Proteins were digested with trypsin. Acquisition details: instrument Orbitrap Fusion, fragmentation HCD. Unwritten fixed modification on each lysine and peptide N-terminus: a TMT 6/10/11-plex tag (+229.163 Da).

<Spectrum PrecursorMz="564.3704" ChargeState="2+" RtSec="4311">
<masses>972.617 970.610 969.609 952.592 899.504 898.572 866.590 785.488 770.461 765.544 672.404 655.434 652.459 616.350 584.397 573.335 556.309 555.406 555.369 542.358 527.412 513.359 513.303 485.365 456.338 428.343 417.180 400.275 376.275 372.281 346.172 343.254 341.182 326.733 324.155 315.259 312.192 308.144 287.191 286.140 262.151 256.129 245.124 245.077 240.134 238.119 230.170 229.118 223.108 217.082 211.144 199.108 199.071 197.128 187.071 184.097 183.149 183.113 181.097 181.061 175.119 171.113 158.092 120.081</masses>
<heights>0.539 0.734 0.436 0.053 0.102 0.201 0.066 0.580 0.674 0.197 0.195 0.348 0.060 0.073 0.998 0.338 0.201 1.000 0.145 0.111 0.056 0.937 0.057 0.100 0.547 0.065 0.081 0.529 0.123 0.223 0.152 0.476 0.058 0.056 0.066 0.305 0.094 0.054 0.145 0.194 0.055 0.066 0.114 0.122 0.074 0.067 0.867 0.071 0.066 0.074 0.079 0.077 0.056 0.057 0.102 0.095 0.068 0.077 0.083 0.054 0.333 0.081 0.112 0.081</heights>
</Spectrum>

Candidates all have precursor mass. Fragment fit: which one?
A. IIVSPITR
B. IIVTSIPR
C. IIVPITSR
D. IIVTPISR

Best fit: C

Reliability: very strong, 99%
Peak annotations: 555.406 (b(3)+), 230.170 (intact tag), 785.488 (y(7)+), 456.338 (b(2)+), 343.254 (b(1)+), 573.335 (y(5)+), 175.119 (y(1)+), 315.259 (a(1)+), 556.309 (y(5)-NH3+), 765.544 (b(5)+), 672.404 (y(6)+), 346.172 (y(3)-NH3+), 555.369 (prec-H2O++), 245.124 (y(2)-NH3+), 158.092 (y(1)-NH3+), 312.192 (internal PIT), 866.590 (b(6)+), 428.343 (a(2)+), 652.459 (b(4)+), 527.412 (a(3)+), 262.151 (y(2)+)